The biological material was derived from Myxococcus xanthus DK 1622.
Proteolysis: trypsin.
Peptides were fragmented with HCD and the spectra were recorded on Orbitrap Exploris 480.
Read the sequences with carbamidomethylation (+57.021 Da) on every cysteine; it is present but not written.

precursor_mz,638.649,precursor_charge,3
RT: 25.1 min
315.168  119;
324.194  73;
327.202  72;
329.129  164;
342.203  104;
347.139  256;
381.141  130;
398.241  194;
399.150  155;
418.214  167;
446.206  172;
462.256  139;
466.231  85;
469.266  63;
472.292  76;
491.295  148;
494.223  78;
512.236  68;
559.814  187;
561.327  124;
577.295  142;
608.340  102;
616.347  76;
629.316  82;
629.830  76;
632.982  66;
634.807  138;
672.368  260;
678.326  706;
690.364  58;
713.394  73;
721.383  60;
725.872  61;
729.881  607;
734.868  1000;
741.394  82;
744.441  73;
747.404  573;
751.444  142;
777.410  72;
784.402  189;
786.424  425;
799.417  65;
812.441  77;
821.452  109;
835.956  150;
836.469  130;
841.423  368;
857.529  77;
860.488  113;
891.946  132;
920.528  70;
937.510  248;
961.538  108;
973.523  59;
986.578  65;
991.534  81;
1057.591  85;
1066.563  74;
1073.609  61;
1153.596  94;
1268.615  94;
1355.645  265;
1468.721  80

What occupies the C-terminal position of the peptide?
The residue is arginine (R).

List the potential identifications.
MTNVISDSEGEIFSTKR, 99%

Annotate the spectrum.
{"TNV internal": 315.168, "NVI internal": 327.202, "b3-H2O": 329.129, "b3": 347.139, "a4": 418.214, "b4": 446.206, "y4": 491.295, "y10(2+)": 577.295, "y11(2+)": 634.807, "y12(2+)": 678.326, "y13-H2O(2+)": 725.872, "y13(2+)": 734.868, "y6": 751.444, "y14(2+)": 784.402, "y15(2+)": 841.423, "y16(2+)": 891.946, "y8": 937.510, "y9": 1066.563, "y10": 1153.596, "y11": 1268.615, "y12": 1355.645, "y13": 1468.721}
Likely also present: EGETIWVSVEK (2+), giving y4 462.256, y5 561.327, y6 747.404, y7 860.488, y8 961.538